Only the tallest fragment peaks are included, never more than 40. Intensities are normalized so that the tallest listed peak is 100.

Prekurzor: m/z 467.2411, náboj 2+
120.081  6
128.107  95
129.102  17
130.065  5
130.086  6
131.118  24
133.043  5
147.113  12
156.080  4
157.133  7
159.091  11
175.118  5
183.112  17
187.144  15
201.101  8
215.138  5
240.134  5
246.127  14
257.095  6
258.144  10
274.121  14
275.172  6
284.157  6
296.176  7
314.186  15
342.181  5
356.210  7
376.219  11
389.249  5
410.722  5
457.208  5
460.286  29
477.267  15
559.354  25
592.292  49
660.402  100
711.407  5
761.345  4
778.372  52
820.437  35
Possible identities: {"[Acetyl]-IWDTTQK": "90%"}
Modifications: acetylation on the N-terminus
Explained intensity: 46%
Protein match: WD repeat-containing protein 1 (WDR1, O75083)
Organism: Homo sapiens
Matched peaks:
* 128.107 = a1
* 129.102 = y1-H2O
* 130.086 = y1-NH3
* 147.113 = y1
* 159.091 = immonium W
* 258.144 = y2-NH3
* 275.172 = y2
* 314.186 = a2
* 342.181 = b2
* 376.219 = y3
* 457.208 = b3
* 477.267 = y4
* 592.292 = y5
* 761.345 = y6-NH3
* 778.372 = y6

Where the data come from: The biological material was derived from Homo sapiens. Digestion was done with trypsin. Fragmented by HCD.